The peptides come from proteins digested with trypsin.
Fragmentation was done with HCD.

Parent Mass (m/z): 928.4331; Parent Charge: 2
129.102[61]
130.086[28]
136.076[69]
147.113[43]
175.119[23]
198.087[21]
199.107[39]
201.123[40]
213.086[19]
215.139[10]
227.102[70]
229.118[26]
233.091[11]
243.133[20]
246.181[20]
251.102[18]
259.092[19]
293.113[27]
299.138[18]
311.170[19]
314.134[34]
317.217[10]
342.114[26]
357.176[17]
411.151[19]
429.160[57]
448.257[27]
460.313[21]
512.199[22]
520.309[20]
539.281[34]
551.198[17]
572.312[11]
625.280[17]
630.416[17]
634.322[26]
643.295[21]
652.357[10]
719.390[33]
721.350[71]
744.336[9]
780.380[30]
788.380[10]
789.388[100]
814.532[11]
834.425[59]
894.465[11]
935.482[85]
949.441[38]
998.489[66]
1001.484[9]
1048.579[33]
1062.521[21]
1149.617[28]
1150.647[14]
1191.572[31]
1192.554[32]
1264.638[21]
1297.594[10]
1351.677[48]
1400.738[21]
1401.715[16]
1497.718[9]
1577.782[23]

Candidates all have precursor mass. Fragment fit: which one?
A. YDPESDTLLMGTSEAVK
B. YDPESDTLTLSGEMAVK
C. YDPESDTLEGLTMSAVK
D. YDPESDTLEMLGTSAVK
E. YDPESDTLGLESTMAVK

B: YDPESDTLTLSGEMAVK. Matched b and y ions per candidate: 10 for A, 14 for B, 10 for C, 10 for D and 11 for E.

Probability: 0.99
Ion assignments: y1-H2O (129.102) | y1-NH3 (130.086) | immonium Y (136.076) | y1 (147.113) | internal PE-CO (199.107) | internal LS (201.123) | internal DP (213.086) | internal TL (215.139) | internal PE (227.102) | y2 (246.181) | a2 (251.102) | internal PES (314.134) | y3 (317.217) | internal DPES (429.160) | y4 (448.257) | y6 (634.322) | internal PESDTL (643.295) | y7 (721.350) | y15-H2O^2 (780.380) | y15^2 (789.388) | y8 (834.425) | y9 (935.482) | y10 (1048.579) | y11 (1149.617) | y12 (1264.638) | y13 (1351.677) | y15 (1577.782)